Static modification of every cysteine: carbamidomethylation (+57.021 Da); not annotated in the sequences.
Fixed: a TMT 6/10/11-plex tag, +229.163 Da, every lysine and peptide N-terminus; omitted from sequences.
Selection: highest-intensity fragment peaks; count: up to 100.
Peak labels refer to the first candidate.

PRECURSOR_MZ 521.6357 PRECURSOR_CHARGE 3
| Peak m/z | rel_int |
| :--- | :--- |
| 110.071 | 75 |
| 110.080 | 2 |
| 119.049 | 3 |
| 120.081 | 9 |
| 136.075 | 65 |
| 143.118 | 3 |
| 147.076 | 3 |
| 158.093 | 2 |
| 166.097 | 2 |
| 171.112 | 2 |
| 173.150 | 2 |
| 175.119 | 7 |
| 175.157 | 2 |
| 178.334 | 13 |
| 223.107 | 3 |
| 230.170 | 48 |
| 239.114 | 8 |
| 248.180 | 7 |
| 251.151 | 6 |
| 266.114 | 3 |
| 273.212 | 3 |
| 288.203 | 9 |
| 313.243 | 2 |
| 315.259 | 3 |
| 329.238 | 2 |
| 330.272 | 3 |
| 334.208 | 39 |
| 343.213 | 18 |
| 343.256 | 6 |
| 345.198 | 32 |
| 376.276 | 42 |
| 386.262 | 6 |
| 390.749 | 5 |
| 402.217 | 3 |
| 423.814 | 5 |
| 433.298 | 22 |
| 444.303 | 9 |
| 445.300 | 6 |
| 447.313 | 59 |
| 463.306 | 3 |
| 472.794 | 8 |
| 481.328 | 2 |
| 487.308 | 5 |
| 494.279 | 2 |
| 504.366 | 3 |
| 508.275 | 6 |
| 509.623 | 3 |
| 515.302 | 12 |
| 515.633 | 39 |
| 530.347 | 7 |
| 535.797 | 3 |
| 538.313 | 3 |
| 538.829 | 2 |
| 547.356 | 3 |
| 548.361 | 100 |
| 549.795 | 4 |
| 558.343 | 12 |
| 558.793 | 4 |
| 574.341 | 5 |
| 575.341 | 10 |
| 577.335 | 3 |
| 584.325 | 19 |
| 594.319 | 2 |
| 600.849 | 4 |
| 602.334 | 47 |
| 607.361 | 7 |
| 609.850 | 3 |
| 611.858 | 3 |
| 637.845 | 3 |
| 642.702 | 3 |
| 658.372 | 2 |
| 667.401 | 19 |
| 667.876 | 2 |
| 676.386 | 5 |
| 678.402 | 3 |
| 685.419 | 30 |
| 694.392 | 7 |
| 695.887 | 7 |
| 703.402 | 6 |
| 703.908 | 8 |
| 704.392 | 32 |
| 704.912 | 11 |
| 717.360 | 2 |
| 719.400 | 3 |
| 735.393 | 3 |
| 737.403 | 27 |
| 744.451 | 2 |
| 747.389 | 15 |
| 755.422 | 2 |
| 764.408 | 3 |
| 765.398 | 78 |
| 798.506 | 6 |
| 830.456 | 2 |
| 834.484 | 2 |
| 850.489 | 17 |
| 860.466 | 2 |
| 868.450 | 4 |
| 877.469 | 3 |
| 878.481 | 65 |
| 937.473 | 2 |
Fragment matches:
m/z 376.276: y_1
m/z 447.313: y_2
m/z 548.361: y_3
m/z 685.419: y_4
m/z 343.213: y_4++
m/z 798.506: y_5
m/z 609.850: y_9++
m/z 345.198: b_1
m/z 402.217: b_2
m/z 515.302: b_3
m/z 602.334: b_4
m/z 765.398: b_5
m/z 878.481: b_6
m/z 508.275: b_7++
m/z 558.793: b_8++
m/z 594.319: b_9++
m/z 530.347: y_3-H2O
m/z 667.401: y_4-H2O
m/z 334.208: y_4-H2O++
m/z 390.749: y_5-H2O++
m/z 600.849: y_9-H2O++
m/z 584.325: b_4-H2O
m/z 747.389: b_5-H2O
m/z 860.466: b_6-H2O
m/z 549.795: b_8-H2O++
m/z 487.308: a_3
m/z 574.341: a_4
m/z 737.403: a_5
m/z 850.489: a_6
m/z 515.633: precursor-H2O+++
m/z 143.118: int(GL-CO)
m/z 171.112: int(GL)
m/z 239.114: int(HT)
m/z 251.151: int(LH)
m/z 110.071: immonium H
m/z 136.075: immonium Y
m/z 230.170: cleaved tag
Candidates, best first:
#1 N(deam)GLSYLHTAK, probability 99%
Modifications: deamidation on N1
Precursor mass error: -1.1 ppm
Bonds covered: 9 of 9
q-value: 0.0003
Source protein: Fibrillin-2 (FBN2, P35556)
Location: 2851-2860
Order not fixed by the main ion series: none

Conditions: The origin of the sample is Homo sapiens. The sample: material: cultured cells. Enzyme used for proteolysis: trypsin. The peptide ions were fragmented by HCD; the mass spectrometer was Orbitrap Fusion Lumos.